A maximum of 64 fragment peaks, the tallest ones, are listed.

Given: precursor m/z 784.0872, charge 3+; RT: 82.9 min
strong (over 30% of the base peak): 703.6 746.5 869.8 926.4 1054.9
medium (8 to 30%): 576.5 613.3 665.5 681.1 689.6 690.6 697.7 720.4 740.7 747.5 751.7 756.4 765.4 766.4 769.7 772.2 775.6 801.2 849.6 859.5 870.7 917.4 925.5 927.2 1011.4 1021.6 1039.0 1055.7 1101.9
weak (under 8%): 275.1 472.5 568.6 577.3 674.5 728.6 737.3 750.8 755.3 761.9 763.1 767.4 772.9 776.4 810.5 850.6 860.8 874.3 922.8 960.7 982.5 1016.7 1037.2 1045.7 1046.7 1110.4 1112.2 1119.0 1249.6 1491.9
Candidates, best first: {"IESGIIHVGDEVEILGLGEDKK": "high, 99%"}
Mass error: -1.3 ppm
Share of listed intensity explained: 66%
Bonds covered: 13 of 21
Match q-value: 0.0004
Observed mass: 2349.240 Da
Annotation: 1054.9 [y(20)++] | 926.4 [y(17)++] | 703.6 [y(20)+++] | 869.8 [y(16)++] | 746.5 [y(7)] | 751.7 [y(14)++] | 1011.4 [y(19)++] | 1039.0 [b(20)++] | 801.2 [y(15)++] | 1101.9 [y(10)] | 689.6 [y(6)] | 665.5 [y(12)++] | 681.1 [b(13)-H2O++] | 1021.6 [b(10)] | 576.5 [y(5)] | 849.6 [b(8)] | 859.5 [y(8)] | 747.5 [y(7) M+1] | 613.3 [b(6)] | 850.6 [b(8) M+1] | 1249.6 [b(12)] | 728.6 [y(7)-H2O] | 1110.4 [y(21)-H2O++] | 1491.9 [b(14)] | 860.8 [y(16)-H2O++] | 1045.7 [y(20)-H2O++] | 577.3 [y(5) M+1] | 472.5 [a(5)]

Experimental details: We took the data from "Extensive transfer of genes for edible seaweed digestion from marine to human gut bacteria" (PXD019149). Material from Bacteroides thetaiotaomicron was analysed. enzyme=trypsin. MS/MS on LTQ Orbitrap Classic, fragmentation by CID. The fragment scans are low resolution (about ±0.5 m/z).